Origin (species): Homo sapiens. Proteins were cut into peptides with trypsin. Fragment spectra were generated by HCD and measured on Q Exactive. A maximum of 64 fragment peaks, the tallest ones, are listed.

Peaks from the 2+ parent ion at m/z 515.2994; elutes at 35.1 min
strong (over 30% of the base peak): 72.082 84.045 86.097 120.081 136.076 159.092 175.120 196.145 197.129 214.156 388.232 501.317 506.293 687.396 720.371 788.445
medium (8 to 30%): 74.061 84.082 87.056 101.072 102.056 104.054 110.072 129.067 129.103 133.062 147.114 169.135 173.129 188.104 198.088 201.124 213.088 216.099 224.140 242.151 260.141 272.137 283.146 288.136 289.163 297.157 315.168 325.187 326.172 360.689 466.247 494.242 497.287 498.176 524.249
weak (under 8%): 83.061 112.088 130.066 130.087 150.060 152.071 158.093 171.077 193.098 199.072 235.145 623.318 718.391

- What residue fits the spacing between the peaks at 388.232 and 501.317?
  The gap comes to 113.085. The residue that fits is leucine or isoleucine (L/I), residue mass 113.084.

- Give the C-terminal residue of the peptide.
  R, that is, arginine.

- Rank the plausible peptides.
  {"QLTWLVNR": "near certain, 99%"}

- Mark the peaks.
  m/z 72.08: imm. V
m/z 74.06: imm. T
m/z 84.05: imm. Q-17
m/z 86.10: imm. L/I
m/z 87.06: imm. N
m/z 101.07: a1
m/z 112.09: imm. R-17
m/z 158.09: y1-17
m/z 159.09: imm. W
m/z 175.12: y1
m/z 214.16: a2
m/z 224.14: b2-18
m/z 242.15: b2
m/z 260.14: internal-TW-28
m/z 272.14: y2-17
m/z 288.14: internal-TW
m/z 289.16: y2
m/z 325.19: b3-18
m/z 326.17: b3-17
m/z 388.23: y3
m/z 501.32: y4
m/z 506.29: precursor-18(2+)
m/z 687.40: y5
m/z 788.45: y6

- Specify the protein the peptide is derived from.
  Lysine-specific demethylase 2A (KDM2A, Q9Y2K7), residues 968 to 975.

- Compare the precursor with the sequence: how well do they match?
  From the calculated m/z, 515.2956, an error of +7.3 ppm follows.

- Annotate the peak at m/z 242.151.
  The ion b2 accounts for m/z 242.151: the first 2 residues (QL), charge 1+.

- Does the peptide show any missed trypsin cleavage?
  No missed cleavages.